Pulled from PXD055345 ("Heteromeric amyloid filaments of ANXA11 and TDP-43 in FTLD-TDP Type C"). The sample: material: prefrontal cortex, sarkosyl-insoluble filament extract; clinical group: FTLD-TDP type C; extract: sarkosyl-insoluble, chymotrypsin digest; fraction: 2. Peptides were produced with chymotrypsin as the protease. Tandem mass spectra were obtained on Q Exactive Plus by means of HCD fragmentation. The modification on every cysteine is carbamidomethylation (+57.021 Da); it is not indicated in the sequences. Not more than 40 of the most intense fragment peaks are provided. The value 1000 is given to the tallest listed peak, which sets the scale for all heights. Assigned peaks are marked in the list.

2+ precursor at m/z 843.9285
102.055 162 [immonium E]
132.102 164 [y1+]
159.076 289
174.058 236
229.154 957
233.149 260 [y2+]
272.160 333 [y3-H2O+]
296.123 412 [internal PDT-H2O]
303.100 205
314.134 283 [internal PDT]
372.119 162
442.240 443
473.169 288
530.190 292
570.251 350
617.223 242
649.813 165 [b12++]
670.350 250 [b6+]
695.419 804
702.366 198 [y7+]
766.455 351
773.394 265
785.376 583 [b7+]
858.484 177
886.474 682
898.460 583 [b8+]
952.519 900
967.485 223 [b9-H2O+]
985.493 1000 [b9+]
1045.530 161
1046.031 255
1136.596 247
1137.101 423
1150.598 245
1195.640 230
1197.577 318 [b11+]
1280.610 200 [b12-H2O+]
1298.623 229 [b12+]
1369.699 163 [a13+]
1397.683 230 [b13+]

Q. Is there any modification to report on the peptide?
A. Modifications to report: none.

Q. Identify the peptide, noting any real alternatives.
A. SREPTVDISPDTVGTL
Est. probability: 0.99
Other contenders: none

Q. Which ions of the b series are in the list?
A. b6, b7, b8, b9, b11, b12 and b13.

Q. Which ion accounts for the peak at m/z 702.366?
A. The peak at m/z 702.366 is the ion y7+, which here means the last 7 residues (PDTVGTL), charge 1+.

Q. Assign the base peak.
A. At m/z 985.493: b9+, corresponding to the first 9 residues (SREPTVDIS), charge 1+.

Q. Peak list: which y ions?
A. y1, y2 and y7.